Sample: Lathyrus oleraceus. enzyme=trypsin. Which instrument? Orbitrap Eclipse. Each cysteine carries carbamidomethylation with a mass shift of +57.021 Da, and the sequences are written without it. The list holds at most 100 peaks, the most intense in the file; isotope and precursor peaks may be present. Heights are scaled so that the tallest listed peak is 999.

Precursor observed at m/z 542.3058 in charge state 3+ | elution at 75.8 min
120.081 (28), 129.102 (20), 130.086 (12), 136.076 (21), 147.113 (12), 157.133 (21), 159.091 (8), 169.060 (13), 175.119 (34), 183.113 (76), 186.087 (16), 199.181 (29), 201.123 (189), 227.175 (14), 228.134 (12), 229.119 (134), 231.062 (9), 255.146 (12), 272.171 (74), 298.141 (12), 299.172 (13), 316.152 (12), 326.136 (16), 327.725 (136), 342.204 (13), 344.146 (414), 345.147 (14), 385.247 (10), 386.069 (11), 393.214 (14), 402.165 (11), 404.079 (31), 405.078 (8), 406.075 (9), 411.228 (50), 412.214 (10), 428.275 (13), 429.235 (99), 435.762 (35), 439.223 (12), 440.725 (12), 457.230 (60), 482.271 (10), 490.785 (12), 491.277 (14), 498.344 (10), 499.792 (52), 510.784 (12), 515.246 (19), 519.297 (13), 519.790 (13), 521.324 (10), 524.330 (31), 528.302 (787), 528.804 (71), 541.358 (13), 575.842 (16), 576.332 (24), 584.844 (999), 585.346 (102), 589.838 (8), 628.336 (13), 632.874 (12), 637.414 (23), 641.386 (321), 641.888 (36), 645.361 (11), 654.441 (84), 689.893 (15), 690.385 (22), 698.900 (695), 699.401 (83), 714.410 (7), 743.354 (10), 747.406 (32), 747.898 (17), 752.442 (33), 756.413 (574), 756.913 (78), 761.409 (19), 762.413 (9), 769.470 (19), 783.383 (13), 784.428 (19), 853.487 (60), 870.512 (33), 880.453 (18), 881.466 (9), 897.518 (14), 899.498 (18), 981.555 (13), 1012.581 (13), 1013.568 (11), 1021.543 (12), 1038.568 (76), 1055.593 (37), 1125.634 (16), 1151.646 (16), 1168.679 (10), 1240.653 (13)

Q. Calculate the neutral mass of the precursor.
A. Using (m/z − 1.00728) × 3, the mass is 1623.896 Da.

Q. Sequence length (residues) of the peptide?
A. 14 amino acid residues.

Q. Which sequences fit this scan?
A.
- LDDIIGQTDLLRPR 99%

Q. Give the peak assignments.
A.
y1 175.119
int GQ 186.087
int II-CO 199.181
a2 201.123
int II 227.175
b2 229.119
int DD 231.062
y2-NH3 255.146
y2 272.171
int IGQ 299.172
a3 316.152
b3-H2O 326.136
y5++ 327.725
int DII 342.204
b3 344.146
b3 isotope 345.147
int GQTD 402.165
y3 428.275
a4 429.235
y7++ 435.762
b4-H2O 439.223
b4 457.230
y8-H2O++ 490.785
y8-NH3++ 491.277
y8++ 499.792
y9-H2O++ 519.297
y9-NH3++ 519.790
y4-NH3 524.330
y9++ 528.302
y9++ isotope 528.804
y10-H2O++ 575.842
y10-NH3++ 576.332
y10++ 584.844
y10++ isotope 585.346
y11-NH3++ 632.874
y5-NH3 637.414
y11++ 641.386
y11++ isotope 641.888
y5 654.441
y12-H2O++ 689.893
y12-NH3++ 690.385
y12++ 698.900
y12++ isotope 699.401
y13-H2O++ 747.406
y13-NH3++ 747.898
y6-NH3 752.442
y13++ 756.413
y13++ isotope 756.913
y6 769.470
y7-NH3 853.487
y7 870.512
y8-NH3 981.555
y9-NH3 1038.568
y9 1055.593
y10-NH3 1151.646
y10 1168.679

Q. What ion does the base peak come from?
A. That's y10++ at m/z 584.844, in other words the last 10 residues (IGQTDLLRPR), charge 2+.

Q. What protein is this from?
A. glutamate synthase (ferredoxin) (KIW84_032656, A0A9D4XTP6, Pisum sativum), residues 1287 to 1300.

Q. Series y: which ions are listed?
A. y1, y2, y3, y5, y6, y7, y8, y9, y10, y11, y12 and y13.